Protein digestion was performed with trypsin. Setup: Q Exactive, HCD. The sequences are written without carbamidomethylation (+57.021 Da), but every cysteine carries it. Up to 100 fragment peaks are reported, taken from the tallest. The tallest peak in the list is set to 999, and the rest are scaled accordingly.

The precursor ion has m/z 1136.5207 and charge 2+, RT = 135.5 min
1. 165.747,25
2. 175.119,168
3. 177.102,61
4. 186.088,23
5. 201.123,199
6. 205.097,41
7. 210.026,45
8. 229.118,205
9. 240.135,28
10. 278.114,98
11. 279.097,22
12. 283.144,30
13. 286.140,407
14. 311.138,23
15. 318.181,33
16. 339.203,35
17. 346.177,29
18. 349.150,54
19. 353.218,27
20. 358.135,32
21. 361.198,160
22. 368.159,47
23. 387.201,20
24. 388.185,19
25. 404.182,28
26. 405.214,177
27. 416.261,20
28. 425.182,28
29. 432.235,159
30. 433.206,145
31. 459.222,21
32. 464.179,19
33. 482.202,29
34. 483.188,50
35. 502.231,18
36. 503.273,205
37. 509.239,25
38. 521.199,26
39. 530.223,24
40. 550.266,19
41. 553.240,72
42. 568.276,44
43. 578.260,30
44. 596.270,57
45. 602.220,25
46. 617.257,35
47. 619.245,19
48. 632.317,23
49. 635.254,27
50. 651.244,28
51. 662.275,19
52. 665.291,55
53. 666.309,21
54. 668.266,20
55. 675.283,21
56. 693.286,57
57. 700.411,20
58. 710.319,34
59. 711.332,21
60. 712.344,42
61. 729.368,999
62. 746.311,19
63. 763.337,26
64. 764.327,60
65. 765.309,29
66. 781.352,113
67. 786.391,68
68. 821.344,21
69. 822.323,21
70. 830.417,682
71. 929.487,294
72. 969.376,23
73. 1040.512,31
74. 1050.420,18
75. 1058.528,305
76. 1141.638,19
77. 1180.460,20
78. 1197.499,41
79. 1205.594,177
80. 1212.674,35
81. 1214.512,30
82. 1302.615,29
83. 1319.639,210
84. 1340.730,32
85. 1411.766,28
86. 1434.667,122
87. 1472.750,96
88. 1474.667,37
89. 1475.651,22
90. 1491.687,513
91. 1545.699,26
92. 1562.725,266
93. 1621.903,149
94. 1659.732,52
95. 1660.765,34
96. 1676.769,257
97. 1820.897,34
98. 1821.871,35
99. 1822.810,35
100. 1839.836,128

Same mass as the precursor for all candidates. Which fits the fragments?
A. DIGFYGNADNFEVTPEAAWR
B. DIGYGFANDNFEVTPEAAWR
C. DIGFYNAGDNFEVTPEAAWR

C (DIGFYNAGDNFEVTPEAAWR). Matched b and y fragment ions: 19 for A, 15 for B and 23 for C.

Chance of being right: 99%
Peak identities: [(175.119, "y1"), (361.198, "y2"), (432.235, "y3"), (503.273, "y4"), (632.317, "y5"), (729.368, "y6"), (830.417, "y7"), (929.487, "y8"), (1058.528, "y9"), (1205.594, "y10"), (1319.639, "y11"), (1434.667, "y12"), (1491.687, "y13"), (1562.725, "y14"), (1676.769, "y15"), (1839.836, "y16"), (229.118, "b2"), (286.140, "b3"), (433.206, "b4"), (596.270, "b5"), (710.319, "b6"), (781.352, "b7"), (1214.512, "b11"), (712.344, "y6-NH3"), (1040.512, "y9-H2O"), (1302.615, "y11-NH3"), (1474.667, "y13-NH3"), (1545.699, "y14-NH3"), (1659.732, "y15-NH3"), (578.260, "b5-H2O"), (693.286, "b6-NH3"), (763.337, "b7-H2O"), (764.327, "b7-NH3"), (821.344, "b8-NH3"), (1050.420, "b10-NH3"), (201.123, "a2"), (405.214, "a4"), (568.276, "a5"), (177.102, "int(GF-CO)"), (186.088, "int(NA)"), (205.097, "int(GF)"), (278.114, "int(YN)"), (283.144, "int(FY-CO)"), (311.138, "int(FY)"), (318.181, "int(IGF)"), (349.150, "int(YNA)"), (358.135, "int(NAGD)"), (368.159, "int(GFY)"), (425.182, "int(FYN)"), (482.202, "int(GFYN)")]